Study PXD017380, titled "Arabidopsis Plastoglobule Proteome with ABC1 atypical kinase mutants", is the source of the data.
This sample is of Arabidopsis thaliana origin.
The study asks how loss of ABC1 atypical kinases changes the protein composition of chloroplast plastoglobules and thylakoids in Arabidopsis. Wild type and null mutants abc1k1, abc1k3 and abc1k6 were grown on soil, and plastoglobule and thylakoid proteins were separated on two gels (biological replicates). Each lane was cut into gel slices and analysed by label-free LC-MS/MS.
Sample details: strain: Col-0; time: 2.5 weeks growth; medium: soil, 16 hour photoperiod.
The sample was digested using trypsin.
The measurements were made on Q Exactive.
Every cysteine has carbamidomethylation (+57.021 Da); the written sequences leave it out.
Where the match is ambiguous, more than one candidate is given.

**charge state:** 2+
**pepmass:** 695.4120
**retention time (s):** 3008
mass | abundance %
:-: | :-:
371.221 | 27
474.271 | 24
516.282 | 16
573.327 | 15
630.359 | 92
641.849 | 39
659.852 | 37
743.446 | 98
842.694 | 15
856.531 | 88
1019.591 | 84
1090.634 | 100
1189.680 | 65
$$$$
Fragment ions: 474.271 = y4 | 630.359 = y6 | 743.446 = y7 | 856.531 = y8 | 1019.591 = y9 | 1090.634 = y10 | 1189.680 = y11 | 516.282 = b5-H2O
Top hit: SIVAYLLGVIGER - 0.99
Formula: C64H108N16O18; Theoretical neutral mass: 1388.8028 Da; Share of listed intensity explained: 81%; Observed mass: 1388.809 Da